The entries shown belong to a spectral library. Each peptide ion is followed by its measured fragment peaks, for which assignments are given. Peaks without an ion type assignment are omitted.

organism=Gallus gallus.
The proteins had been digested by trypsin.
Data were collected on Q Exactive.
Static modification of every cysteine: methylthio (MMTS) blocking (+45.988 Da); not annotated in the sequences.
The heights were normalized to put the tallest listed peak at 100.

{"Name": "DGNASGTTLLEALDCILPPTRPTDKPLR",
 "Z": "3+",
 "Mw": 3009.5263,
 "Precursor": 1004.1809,
 "mass_to_charge": [173.056, 175.119, 269.089, 287.099, 330.139, 358.137, 428.142, 445.169, 513.348, 639.371, 695.911, 826.953, 884.465, 941.006, 976.524, 1041.047, 1097.589, 1154.130, 1204.657, 1255.177, 1283.691, 1327.206],
 "int": [7, 11, 6, 37, 5, 18, 6, 6, 70, 52, 7, 43, 22, 29, 52, 73, 98, 57, 78, 32, 92, 100],
 "ann": ["b2+", "y1+", "b3-H2O+", "b3+", "a4+", "b4+", "b5-NH3+", "b5+", "y4+", "y11++", "y12++", "y14++", "y15++", "y16++", "y17++", "y18++", "y19++", "y20++", "y21++", "y22++", "y23++", "y24++"]}
Match confidence: near certain, 99%

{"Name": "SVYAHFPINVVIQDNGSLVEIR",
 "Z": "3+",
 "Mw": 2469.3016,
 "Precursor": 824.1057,
 "mass_to_charge": [110.072, 120.081, 136.077, 175.119, 288.203, 417.246, 515.265, 705.335, 773.454, 887.491, 1002.521, 1029.515, 1113.560, 1128.586, 1130.583, 1227.657, 1243.671],
 "int": [100, 43, 37, 63, 33, 22, 26, 63, 24, 44, 60, 61, 25, 41, 56, 21, 49],
 "ann": ["immonium H", "immonium F", "immonium Y", "y1+", "y2+", "y3+", "b9++", "b6+", "y7+", "y8+", "y9+", "b9+", "y10-NH3+", "b10+", "y10+", "b11+", "y11+"]}
Match confidence: near certain, 99%

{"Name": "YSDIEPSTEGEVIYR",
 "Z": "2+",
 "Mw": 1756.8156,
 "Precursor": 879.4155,
 "mass_to_charge": [136.076, 175.119, 215.138, 223.108, 229.118, 243.133, 251.103, 316.151, 338.184, 348.119, 358.163, 366.130, 445.193, 451.220, 479.214, 575.792, 580.261, 608.257, 736.400, 865.442, 966.491, 1053.521, 1132.559, 1150.574, 1261.608, 1279.618, 1392.695, 1507.721],
 "int": [20, 8, 2, 4, 4, 3, 5, 4, 2, 11, 2, 28, 4, 12, 3, 6, 2, 3, 11, 4, 4, 7, 4, 100, 5, 21, 3, 2],
 "ann": ["immonium Y", "y1+", "internal IE-CO", "a2+", "internal DI", "internal IE", "b2+", "internal SDI", "y2+", "b3-H2O+", "internal DIE", "b3+", "internal SDIE", "a4+", "b4+", "y10++", "a5+", "b5+", "y6+", "y7+", "y8+", "y9+", "y10-H2O+", "y10+", "y11-H2O+", "y11+", "y12+", "y13+"]}
Match confidence: near certain, 99%

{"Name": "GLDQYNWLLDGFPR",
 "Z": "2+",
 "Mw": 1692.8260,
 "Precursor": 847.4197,
 "mass_to_charge": [101.071, 120.081, 136.076, 159.090, 171.113, 175.116, 255.146, 272.173, 286.139, 292.130, 476.262, 591.289, 704.371, 817.458, 1003.536, 1117.580, 1280.642],
 "int": [19, 45, 87, 33, 36, 28, 22, 42, 17, 76, 100, 36, 59, 70, 65, 67, 55],
 "ann": ["immonium Q", "immonium F", "immonium Y", "immonium W", "b2+", "y1+", "y2-NH3+", "y2+", "b3+", "internal QY", "y4+", "y5+", "y6+", "y7+", "y8+", "y9+", "y10+"]}
Match confidence: near certain, 99%

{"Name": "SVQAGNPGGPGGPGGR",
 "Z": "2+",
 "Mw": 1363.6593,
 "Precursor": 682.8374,
 "mass_to_charge": [101.071, 159.113, 175.121, 187.108, 200.104, 315.163, 371.168, 386.210, 404.707, 443.229, 597.312, 654.333, 711.350, 808.406, 922.446, 979.469, 1050.507, 1178.557],
 "int": [16, 21, 17, 11, 6, 21, 5, 8, 12, 6, 14, 12, 10, 100, 11, 29, 26, 4],
 "ann": ["immonium Q", "a2+", "y1+", "b2+", "internal QA", "b3+", "internal QAGN", "b4+", "y10++", "b5+", "y7+", "b7+", "b8+", "y10+", "b11+", "b12+", "y13+", "y14+"]}
Match confidence: near certain, 99%